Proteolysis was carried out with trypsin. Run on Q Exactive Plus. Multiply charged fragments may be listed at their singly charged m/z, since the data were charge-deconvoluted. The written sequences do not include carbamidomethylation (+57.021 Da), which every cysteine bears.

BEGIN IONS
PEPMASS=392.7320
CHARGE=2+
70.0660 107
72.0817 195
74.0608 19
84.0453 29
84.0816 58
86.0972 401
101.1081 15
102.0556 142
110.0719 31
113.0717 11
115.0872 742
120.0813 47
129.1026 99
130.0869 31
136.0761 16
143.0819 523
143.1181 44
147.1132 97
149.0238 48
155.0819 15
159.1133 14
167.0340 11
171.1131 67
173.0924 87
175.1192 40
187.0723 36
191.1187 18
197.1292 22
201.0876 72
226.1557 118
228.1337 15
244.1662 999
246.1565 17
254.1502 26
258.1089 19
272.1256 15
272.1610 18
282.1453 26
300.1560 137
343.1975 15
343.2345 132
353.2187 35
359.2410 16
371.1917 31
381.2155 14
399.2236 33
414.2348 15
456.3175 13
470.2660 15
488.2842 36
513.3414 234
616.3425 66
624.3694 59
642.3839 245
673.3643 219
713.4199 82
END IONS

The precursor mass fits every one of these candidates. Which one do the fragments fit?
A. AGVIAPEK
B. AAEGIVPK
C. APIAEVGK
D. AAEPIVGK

Best fit: B
Count the b and y ions that match: 3 for A, 9 for B, 3 for C and 6 for D.

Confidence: very high
Peak annotations: y2 = 244.1662, a2 = 115.0872, b2 = 143.0819, immonium L/I = 86.0972, y6 = 642.3839, y5 = 513.3414, immonium V = 72.0817, immonium E = 102.0556, EGI internal = 300.1560, y3 = 343.2345, y2-H2O = 226.1557, immonium P = 70.0660, y1-H2O = 129.1026, y1 = 147.1132, AE-CO internal = 173.0924, y7 = 713.4199, AE internal = 201.0876, GI internal = 171.1131, y6-H2O = 624.3694, immonium K-NH3 = 84.0816, GI-CO internal = 143.1181, EG internal = 187.0723, EGIV internal = 399.2236, AEGI internal = 371.1917, y1-NH3 = 130.0869, immonium E-H2O = 84.0453, EGI-H2O internal = 282.1453, VP internal = 197.1292, AEG internal = 258.1089, immonium K = 101.1081, b3 = 272.1256, y4 = 456.3175